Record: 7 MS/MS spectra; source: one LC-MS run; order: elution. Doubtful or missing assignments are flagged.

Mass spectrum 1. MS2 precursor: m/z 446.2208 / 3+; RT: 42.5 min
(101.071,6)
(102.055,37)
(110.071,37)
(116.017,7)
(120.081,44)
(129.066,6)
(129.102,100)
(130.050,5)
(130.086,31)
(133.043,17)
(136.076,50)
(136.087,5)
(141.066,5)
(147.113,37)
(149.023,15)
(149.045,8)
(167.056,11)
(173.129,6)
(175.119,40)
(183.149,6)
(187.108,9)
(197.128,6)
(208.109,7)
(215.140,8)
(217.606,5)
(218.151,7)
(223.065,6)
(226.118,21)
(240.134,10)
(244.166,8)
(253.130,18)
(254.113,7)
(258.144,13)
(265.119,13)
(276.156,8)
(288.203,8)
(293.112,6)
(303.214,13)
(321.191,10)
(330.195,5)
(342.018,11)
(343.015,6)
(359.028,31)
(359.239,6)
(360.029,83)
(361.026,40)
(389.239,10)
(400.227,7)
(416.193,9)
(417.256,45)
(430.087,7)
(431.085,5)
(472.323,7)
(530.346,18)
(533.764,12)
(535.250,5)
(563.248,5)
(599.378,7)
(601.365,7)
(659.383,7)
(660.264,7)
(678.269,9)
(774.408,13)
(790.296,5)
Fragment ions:
175.119: y1
288.203: y2
659.383: y5
330.195: y5(2+)
774.408: y6
563.248: b4
678.269: b5
321.191: y5-H2O(2+)
660.264: b5-H2O
102.055: immonium E
110.071: immonium H
133.043: immonium C(cam)
Top candidate: KHHC[+57.0215]DLEELR
ID confidence: very likely, 90%
Close rivals: -
Modifications: carbamidomethylation on C4
Explained intensity: 19%

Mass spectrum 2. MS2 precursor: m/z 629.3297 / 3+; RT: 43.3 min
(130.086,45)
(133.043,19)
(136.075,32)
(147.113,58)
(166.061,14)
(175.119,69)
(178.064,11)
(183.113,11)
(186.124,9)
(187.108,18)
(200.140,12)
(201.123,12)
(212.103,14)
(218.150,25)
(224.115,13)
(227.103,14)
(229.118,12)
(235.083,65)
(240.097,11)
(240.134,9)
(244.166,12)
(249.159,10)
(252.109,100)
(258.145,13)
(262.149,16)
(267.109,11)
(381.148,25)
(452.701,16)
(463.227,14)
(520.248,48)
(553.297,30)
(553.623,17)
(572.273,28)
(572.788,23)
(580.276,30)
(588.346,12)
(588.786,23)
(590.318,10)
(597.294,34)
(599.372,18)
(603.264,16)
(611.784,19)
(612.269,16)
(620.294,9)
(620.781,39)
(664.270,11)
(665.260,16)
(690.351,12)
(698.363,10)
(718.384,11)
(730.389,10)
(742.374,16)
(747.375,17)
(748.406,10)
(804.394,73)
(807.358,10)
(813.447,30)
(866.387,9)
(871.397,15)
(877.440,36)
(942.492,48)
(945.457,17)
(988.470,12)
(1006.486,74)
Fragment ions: -
Top candidate: unknown

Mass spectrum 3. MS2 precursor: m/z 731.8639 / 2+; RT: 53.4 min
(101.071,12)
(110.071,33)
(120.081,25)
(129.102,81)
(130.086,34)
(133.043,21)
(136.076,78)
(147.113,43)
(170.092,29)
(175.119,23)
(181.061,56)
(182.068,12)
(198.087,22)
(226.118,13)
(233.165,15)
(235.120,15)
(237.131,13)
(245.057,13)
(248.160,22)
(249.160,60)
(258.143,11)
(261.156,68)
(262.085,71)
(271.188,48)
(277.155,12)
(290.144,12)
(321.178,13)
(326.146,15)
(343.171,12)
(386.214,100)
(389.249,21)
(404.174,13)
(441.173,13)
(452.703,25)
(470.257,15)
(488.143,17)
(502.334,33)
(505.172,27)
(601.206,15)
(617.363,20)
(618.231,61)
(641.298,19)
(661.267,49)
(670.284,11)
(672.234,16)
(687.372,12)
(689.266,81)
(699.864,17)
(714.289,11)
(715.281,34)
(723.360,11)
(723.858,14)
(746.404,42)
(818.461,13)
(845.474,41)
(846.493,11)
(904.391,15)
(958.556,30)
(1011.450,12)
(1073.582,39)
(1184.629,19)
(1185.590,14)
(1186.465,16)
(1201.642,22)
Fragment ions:
147.113: y1
261.156: y2
389.249: y3
502.334: y4
617.363: y5
746.404: y6
845.474: y7
958.556: y8
1073.582: y9
1201.642: y10
262.085: b2
505.172: b4
129.102: y1-H2O
130.086: y1-NH3
198.087: b2-CH4SO
245.057: b2-NH3
326.146: b3-CH4SO
441.173: b4-CH4SO
488.143: b4-NH3
699.864: precursor-CH4SO(2+)
101.071: immonium Q
Top candidate: NM[+15.9949]QDLVEDLKNK
ID confidence: near certain, 99%
Close rivals: -
Modifications: oxidation on M2
Explained intensity: 38%

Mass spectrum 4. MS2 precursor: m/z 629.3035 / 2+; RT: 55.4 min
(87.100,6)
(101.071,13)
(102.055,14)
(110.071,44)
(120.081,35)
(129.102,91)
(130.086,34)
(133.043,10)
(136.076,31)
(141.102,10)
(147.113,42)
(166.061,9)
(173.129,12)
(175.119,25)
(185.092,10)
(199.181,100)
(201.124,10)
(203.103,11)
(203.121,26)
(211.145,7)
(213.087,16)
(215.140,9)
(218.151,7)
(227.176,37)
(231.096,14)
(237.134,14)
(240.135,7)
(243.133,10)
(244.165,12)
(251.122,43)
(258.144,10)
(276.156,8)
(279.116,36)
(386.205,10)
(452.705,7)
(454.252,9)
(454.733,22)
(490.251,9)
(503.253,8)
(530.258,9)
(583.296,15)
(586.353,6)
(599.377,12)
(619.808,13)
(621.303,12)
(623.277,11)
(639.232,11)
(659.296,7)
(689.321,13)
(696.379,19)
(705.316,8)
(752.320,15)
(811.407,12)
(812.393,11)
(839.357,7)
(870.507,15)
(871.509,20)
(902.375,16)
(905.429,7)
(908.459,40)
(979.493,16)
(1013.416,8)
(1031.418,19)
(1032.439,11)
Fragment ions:
175.119: y1
454.252: y4
583.296: y5
696.379: y6
811.407: y7
908.459: y8
454.733: y8(2+)
979.493: y9
490.251: y9(2+)
279.116: b2
251.122: a2
102.055: immonium E
110.071: immonium H
120.081: immonium F
Top candidate: FMAPDIEAAHR
ID confidence: near certain, 99%
Close rivals: -
Modifications: none
Explained intensity: 29%

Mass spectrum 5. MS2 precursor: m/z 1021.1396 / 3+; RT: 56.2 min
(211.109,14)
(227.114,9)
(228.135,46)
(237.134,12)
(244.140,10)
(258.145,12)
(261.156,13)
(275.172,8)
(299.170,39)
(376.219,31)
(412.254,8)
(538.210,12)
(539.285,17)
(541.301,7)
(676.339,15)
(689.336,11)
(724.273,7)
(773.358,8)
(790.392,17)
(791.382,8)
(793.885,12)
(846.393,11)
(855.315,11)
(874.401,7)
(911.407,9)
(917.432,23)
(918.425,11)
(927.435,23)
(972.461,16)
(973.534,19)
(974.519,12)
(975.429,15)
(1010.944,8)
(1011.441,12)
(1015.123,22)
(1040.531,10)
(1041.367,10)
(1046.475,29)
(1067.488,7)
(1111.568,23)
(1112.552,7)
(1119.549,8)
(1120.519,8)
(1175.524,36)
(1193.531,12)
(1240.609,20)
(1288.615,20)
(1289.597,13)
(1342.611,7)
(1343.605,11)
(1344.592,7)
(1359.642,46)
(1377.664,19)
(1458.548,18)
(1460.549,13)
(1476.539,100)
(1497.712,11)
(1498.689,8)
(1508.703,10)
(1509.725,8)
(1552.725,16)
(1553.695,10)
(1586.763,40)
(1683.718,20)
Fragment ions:
275.172: y2
376.219: y3
539.285: y4
676.339: y5
790.392: y6
927.435: y7
1040.531: y8
1111.568: y9
1240.609: y10
1377.664: y11
689.336: y11(2+)
244.140: b2
1683.718: b14
975.429: b16(2+)
1010.944: b17(2+)
1067.488: b18(2+)
258.145: y2-NH3
773.358: y6-NH3
1359.642: y11-H2O
227.114: b2-NH3
1015.123: precursor-NH3(3+)
1011.441: b17(2+) isotope
Top candidate: SRWQQGNVFSC[+57.0215]SVM[+15.9949]HEALHNHYTQK at M+1
ID confidence: very likely, 85%
Close rivals: -
Modifications: carbamidomethylation on C11 and oxidation on M14
Explained intensity: 34%

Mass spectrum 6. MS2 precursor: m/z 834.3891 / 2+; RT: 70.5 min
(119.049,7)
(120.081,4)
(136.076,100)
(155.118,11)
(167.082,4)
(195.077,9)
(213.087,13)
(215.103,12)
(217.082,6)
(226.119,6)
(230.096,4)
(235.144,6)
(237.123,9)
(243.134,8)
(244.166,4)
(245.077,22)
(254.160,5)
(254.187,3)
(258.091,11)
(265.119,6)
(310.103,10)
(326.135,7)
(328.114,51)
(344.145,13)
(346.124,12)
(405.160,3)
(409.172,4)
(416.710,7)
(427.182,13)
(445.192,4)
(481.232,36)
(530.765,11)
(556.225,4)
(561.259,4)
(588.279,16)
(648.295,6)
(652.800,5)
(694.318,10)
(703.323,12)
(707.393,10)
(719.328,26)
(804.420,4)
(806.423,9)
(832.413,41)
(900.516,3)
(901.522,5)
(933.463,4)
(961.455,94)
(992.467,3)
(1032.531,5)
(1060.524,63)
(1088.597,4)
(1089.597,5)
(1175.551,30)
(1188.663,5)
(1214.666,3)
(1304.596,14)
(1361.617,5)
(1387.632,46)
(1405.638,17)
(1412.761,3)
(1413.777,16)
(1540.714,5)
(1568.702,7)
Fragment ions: -
Top candidate: unknown

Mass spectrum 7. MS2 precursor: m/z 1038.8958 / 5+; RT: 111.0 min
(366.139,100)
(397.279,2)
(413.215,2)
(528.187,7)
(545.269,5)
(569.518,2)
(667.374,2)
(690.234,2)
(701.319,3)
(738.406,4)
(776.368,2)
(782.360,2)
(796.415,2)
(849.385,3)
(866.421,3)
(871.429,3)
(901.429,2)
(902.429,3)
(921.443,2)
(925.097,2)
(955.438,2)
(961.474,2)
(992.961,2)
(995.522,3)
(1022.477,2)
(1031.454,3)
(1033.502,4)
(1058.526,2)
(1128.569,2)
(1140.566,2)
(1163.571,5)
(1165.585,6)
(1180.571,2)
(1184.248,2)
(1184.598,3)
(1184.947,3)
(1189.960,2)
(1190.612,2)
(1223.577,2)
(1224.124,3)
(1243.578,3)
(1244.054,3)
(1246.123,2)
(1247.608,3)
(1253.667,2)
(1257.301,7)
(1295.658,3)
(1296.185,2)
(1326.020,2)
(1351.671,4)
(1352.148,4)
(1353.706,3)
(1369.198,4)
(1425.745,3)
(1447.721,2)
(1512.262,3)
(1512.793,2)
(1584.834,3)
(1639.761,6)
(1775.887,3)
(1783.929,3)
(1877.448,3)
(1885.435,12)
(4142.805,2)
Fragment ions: -
Top candidate: no reliable match

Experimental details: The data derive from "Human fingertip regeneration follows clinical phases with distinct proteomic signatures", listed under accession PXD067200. Organism of origin: Homo sapiens. Wound fluid proteins separated by gel; gel regions excised, reduced, alkylated, in-gel trypsin digested; retention time peptide standards spiked; nano-LC with trap column, 90 min gradient; Q Exactive HF data-dependent acquisition, label-free. Conditions of this sample: material: wound fluid; clinical group: fingertip amputation wound; treatment: silicone finger cap. Protein digestion was performed with trypsin. Data acquired on Q Exactive HF.